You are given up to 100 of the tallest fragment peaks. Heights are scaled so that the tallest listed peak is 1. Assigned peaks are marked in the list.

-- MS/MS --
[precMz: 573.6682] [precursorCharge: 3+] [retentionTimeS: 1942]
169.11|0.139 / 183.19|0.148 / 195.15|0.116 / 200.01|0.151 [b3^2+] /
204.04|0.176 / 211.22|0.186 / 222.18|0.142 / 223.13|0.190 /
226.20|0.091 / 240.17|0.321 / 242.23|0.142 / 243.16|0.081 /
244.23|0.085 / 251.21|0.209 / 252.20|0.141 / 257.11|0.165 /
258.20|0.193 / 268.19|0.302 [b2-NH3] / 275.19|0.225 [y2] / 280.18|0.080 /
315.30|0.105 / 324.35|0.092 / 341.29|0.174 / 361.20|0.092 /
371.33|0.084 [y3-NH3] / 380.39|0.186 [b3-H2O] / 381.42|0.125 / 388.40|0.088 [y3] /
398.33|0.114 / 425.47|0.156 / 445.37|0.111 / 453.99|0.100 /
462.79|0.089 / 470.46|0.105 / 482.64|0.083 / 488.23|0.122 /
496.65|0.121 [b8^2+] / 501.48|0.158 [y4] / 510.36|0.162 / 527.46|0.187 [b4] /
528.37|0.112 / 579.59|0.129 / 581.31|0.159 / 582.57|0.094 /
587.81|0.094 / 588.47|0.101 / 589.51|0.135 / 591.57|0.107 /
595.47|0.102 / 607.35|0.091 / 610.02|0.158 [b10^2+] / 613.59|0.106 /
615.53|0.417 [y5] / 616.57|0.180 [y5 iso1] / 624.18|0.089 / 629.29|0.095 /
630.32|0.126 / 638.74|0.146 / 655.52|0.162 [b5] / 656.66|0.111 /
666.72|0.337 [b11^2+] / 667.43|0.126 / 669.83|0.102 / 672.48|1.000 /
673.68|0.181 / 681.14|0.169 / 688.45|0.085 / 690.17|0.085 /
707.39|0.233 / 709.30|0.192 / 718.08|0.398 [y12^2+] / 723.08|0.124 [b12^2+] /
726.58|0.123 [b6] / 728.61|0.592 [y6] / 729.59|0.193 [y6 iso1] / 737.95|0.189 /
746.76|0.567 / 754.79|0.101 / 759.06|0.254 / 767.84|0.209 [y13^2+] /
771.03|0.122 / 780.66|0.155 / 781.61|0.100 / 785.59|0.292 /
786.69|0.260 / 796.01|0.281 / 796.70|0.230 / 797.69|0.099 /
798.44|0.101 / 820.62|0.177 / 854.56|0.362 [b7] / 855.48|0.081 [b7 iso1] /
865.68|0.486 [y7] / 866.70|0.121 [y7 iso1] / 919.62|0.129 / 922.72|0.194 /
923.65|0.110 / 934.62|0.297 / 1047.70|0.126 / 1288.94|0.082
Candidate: [+57.0215]-KVIEQAQHINLLQK
How sure: 45%
Competing matches: K[+57.0215]VIEQAQHINLLQK (prob. 15%); KVIE[+57.0215]QAQHINLLQK (prob. 5%); anything else (prob. 35%)
Localization is not certain.
Measured neutral mass: 1717.983 Da

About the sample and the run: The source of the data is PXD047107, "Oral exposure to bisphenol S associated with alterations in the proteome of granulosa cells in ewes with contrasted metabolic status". Organism of origin: Ovis aries. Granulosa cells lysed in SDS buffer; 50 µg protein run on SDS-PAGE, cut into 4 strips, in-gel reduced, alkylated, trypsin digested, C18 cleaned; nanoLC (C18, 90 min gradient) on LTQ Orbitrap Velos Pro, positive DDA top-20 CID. Sample details: strain: Ile-de-France; material: granulosa cells from preovulatory follicles; fraction: gel band 4. For digestion, trypsin was used. MS/MS acquired on LTQ Orbitrap Velos. Fragment tolerance: 0.5 m/z.